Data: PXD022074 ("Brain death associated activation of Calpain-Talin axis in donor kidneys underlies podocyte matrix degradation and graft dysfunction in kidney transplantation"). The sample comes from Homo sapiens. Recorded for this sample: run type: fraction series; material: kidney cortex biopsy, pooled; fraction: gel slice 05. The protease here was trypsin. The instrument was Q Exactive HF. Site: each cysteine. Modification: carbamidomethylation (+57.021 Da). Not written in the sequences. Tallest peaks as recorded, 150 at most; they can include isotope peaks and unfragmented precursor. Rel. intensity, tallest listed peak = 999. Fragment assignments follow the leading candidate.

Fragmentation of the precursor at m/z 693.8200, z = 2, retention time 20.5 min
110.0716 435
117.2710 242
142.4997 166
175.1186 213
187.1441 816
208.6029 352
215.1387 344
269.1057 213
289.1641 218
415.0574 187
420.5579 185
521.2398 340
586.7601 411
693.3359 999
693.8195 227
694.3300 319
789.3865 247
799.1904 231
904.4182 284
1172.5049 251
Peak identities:
110.0716: Imm-H
175.1186: y1
187.1441: a2
215.1387: b2
269.1057: internal MH
289.1641: y2
521.2398: y8^2
586.7601: y9^2
789.3865: y6
904.4182: y7
1172.5049: y9
Rank 1: TIMHDENKENR (prob. 90%)
Chemical formula: C55H91N19O21S | Precursor mass error: -7.4 ppm | Intensity explained: 56% | Protein: Dedicator of cytokinesis protein 1 (DOCK1, Q14185) | Taxon: Homo sapiens | Precursor neutral mass: 1385.625 Da